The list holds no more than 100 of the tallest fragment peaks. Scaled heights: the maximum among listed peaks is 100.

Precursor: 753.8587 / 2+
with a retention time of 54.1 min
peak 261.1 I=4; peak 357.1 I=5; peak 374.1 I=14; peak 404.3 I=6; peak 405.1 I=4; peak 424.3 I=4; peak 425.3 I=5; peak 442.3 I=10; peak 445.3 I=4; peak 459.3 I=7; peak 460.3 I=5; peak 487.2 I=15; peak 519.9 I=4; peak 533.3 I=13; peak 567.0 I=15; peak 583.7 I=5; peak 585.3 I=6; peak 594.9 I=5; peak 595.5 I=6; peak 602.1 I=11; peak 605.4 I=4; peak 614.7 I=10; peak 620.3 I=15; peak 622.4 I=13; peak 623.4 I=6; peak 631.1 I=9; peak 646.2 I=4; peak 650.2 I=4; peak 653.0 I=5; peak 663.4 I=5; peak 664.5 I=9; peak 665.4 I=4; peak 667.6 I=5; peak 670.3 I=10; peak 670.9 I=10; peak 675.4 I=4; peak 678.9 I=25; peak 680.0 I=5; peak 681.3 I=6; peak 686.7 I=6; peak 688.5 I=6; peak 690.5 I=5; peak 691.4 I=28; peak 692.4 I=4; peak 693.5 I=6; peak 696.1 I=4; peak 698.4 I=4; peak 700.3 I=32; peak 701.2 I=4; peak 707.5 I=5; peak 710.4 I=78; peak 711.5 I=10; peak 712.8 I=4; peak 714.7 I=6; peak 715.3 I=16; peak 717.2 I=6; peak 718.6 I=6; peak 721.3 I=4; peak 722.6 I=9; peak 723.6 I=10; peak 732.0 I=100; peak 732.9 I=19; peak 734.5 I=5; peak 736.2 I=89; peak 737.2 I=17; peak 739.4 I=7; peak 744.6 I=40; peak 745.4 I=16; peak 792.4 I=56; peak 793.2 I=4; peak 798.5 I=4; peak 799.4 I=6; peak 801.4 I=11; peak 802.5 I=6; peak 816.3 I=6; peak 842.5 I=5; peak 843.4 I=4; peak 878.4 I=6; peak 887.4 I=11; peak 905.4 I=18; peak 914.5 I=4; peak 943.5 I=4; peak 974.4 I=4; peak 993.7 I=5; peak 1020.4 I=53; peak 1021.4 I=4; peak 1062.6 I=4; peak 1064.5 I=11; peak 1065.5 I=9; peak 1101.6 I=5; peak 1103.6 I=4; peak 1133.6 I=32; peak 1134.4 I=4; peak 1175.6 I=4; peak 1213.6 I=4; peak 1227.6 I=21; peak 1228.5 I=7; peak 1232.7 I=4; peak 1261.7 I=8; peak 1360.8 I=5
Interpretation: MNQIDITASEEQK
Match probability: 99%
Could also be: nothing close
Calculated mass: 1505.7032 Da | Mass error: -0.2 ppm | Backbone bonds with an ion: 9 of 12 | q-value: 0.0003 | From protein: Uncharacterized RNA pseudouridine synthase YlyB (ylyB, Q45480) | Location: 1-13 | Species: Bacillus subtilis | Neutral mass: 1505.703 Da
Fragment assignments:
| m/z | ion |
|---|---|
| 357.1 | b3-NH3 |
| 374.1 | b3 |
| 404.3 | y3 |
| 459.3 | a4 |
| 487.2 | b4 |
| 533.3 | y4 |
| 585.3 | b5-NH3 |
| 602.1 | b5 |
| 620.3 | y5 |
| 622.4 | y11-H2O++ |
| 691.4 | y6 |
| 692.4 | y6 13C |
| 698.4 | b6-NH3 |
| 715.3 | b6 |
| 744.6 | p-H2O++ |
| 792.4 | y7 |
| 793.2 | y7 13C |
| 799.4 | b7-NH3 |
| 816.3 | b7 |
| 887.4 | b8 |
| 905.4 | y8 |
| 974.4 | b9 |
| 1020.4 | y9 |
| 1021.4 | y9 13C |
| 1103.6 | b10 |
| 1133.6 | y10 |
| 1134.4 | y10 13C |
| 1232.7 | b11 |

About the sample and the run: The analysed material came from Bacillus subtilis subsp. subtilis str. 168. The sample: strain: 168 trp+; material: cells; extract: Lys-C digest; method: LTQ Orbitrap Elite, CID. Fragmentation method: CID. Fragment m/z values are accurate only to about 0.5.